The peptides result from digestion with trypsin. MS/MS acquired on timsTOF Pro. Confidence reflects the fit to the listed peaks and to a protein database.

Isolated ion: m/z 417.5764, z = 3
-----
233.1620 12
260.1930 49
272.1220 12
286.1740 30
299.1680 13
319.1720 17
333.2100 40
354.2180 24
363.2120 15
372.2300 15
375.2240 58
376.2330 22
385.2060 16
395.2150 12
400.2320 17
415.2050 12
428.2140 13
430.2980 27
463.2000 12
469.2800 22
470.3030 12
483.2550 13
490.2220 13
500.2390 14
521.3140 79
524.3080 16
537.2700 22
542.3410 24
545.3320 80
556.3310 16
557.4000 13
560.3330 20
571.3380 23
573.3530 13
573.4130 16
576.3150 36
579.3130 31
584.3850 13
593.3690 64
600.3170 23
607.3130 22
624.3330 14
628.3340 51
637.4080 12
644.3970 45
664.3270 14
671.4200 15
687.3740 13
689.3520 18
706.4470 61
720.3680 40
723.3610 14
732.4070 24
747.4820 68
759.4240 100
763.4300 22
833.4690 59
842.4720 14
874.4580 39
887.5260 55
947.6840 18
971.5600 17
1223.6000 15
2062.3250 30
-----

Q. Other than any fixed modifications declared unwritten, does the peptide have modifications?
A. No, none to report.

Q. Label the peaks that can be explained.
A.
y7: 759.4240
y5: 545.3320
y3: 375.2240
y8: 887.5260
y2: 260.1930
y6: 644.3970
y10²⁺: 576.3150
a5: 579.3130
b5: 607.3130
b6-NH3: 689.3520
y9-NH3: 971.5600
int. DVGI: 385.2060
y4-H2O: 470.3030
int. DVG: 272.1220

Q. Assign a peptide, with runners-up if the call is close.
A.
* VYTKDVGIDIK (prob. 0.90)

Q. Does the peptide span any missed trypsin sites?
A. Missed cleavages: 1; C-terminal to K4.

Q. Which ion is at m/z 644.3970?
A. Peak m/z 644.3970 -> y6: the last 6 residues (VGIDIK), charge 1+.

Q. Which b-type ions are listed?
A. b5.